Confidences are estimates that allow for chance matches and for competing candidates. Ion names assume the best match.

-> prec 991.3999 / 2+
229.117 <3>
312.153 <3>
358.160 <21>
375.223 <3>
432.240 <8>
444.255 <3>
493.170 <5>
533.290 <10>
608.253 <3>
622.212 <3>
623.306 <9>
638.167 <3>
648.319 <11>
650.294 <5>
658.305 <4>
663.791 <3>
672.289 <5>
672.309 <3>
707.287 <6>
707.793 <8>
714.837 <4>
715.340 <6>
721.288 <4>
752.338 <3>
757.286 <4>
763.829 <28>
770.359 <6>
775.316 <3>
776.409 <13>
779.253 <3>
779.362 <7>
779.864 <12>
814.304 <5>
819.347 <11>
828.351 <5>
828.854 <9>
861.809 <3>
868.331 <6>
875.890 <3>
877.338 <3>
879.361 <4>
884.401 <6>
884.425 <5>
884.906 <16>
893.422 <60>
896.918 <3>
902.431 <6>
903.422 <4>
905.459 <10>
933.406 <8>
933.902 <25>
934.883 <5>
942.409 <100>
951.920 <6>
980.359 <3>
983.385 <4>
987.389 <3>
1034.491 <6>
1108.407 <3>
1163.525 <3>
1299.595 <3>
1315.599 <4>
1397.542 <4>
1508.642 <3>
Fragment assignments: y3 (375.22), y4 (432.24), y5 (533.29), y6 (648.32), y7 (776.41), y8 (905.46), y9 (1034.49), y10 (1163.53), y14^2 (877.34), y15^2 (933.90), b2 (229.12), b3 (358.16), b14^2 (861.81), y12-98^2 (707.29), y13-98^2 (763.83), y14-98^2 (828.35), y14-18^2 (868.33), y15-98^2 (884.91), b6-98 (721.29), b9-98 (1108.41), precursor-98^2 (942.41), y12-98^2 13C (707.79), y14-98^2 13C (828.85)
Candidates, best first:
1) DIEIS(+79.97)T(+79.97)EEEKDTGDLK, probability 0.99
PTMs: phosphorylation on S5 and phosphorylation on T6
Chemical formula: C75H126N18O40P2
Share of listed intensity explained: 55%
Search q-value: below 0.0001
Protein: La-related protein 7 (LARP7, Q4G0J3)
Observed mass: 1980.785 Da
Residues whose order the peaks leave open: I4-T6, L15-K16

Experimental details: Species sampled: Homo sapiens. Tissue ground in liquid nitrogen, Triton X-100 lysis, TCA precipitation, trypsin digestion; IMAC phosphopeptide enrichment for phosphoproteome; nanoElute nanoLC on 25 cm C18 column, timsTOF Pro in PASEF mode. For digestion, trypsin was used.